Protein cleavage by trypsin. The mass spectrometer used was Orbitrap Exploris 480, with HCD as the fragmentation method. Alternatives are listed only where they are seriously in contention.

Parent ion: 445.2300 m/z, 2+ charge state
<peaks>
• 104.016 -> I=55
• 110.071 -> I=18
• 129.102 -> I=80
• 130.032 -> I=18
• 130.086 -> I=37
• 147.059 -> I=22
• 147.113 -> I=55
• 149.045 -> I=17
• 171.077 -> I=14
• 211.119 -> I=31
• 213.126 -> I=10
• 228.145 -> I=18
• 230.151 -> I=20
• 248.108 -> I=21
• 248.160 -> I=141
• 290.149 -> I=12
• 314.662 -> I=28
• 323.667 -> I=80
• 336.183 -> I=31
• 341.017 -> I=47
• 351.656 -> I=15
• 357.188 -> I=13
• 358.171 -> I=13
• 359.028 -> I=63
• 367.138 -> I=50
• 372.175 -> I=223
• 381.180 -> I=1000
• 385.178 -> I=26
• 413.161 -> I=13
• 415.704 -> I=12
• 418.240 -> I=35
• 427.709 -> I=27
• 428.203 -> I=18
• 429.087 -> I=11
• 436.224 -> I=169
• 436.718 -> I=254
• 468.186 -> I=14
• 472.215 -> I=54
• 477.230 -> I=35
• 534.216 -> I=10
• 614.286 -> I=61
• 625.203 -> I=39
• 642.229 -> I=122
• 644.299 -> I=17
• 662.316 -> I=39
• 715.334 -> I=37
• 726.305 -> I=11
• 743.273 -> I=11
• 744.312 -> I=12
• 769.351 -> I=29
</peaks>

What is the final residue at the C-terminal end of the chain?
The residue is lysine (K).

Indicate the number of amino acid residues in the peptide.
Residue count: 7.

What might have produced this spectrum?
AREDRDK 95%

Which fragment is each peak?
436.718 precursor-NH3²⁺, 372.175 b6²⁺, 436.224 precursor-H2O²⁺, 129.102 y1-H2O, 147.113 y1, 472.215 b4, 662.316 y5, 130.086 y1-NH3, 418.240 y3, 211.119 b2-NH3, 314.662 b5²⁺, 228.145 b2, 644.299 y5-H2O, 357.188 b3

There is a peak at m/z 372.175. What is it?
m/z 372.175 corresponds to b6²⁺, i.e. the first 6 residues (AREDRD), charge 2+.

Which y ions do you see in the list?
y1, y3 and y5.

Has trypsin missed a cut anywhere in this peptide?
Missed sites: 2, after R2 and R5.

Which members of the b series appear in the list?
b2, b3, b4, b5 and b6.